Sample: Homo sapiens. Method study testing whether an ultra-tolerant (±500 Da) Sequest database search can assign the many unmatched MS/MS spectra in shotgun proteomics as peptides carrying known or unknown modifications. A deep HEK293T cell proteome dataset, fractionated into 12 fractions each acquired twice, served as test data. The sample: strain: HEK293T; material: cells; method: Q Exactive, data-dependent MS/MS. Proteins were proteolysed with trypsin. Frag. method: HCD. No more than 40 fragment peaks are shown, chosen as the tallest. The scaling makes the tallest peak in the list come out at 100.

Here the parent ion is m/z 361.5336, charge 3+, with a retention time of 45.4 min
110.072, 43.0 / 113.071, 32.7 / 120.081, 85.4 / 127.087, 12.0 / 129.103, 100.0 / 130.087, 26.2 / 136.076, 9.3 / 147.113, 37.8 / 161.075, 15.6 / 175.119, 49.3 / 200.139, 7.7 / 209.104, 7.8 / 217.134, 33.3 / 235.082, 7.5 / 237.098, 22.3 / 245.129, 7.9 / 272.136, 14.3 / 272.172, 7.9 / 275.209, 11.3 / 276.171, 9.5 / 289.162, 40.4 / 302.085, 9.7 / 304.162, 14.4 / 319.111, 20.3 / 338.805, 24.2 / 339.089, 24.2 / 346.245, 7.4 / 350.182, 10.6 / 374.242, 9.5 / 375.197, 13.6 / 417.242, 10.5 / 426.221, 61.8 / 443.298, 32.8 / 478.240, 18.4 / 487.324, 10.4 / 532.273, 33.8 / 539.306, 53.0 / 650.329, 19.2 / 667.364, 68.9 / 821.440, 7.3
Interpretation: [Carbamyl]-PFKQLHNR (confidence 0.98)
Elemental formula: C48H75N17O12
Monoisotopic mass: 1081.5781 Da
Error: +0.8 ppm
Matched intensity: 44%
Species: Homo sapiens
Neutral mass: 1081.579 Da
Residues the ladder does not order: P1-K3
Annotated peaks: imm H = 110.072 | a1 = 113.071 | imm F = 120.081 | y1 = 175.119 | y2-NH3 = 272.136 | int FK = 276.171 | y2 = 289.162 | y3 = 426.221 | y4 = 539.306 | y5 = 667.364